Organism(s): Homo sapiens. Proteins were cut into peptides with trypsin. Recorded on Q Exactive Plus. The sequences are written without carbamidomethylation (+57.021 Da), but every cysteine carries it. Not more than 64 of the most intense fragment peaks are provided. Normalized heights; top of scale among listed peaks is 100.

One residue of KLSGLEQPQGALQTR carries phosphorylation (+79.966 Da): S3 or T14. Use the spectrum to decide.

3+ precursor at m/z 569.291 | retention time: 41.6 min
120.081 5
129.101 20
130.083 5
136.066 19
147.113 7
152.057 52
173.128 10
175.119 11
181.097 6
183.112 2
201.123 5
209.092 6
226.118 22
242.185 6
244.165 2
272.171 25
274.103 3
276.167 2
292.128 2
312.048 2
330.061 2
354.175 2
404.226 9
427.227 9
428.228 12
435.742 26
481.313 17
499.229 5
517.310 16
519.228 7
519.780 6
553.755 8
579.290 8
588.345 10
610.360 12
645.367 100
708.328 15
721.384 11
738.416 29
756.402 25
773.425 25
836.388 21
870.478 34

The assignment to S3 agrees with y8++ at 435.742, y6 at 645.367 and y8 at 870.478, while the assignment to T14 does not. Assigned site S3: KLS[Phospho]GLEQPQGALQTR.

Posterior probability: 0.99
Peak assignments: y1 at 175.119, internal QP at 226.118, b2 at 242.185, y2 at 276.167, internal QPQ at 354.175, y3 at 404.226, y8-NH3++ at 427.227, y8++ at 435.742, b5-H3PO4 at 481.313, y4 at 517.310, b5 at 579.290, y5 at 588.345, b6-H3PO4 at 610.360, y6 at 645.367, b6 at 708.328, b7-H3PO4 at 738.416, y7-NH3 at 756.402, y7 at 773.425, b7 at 836.388, y8 at 870.478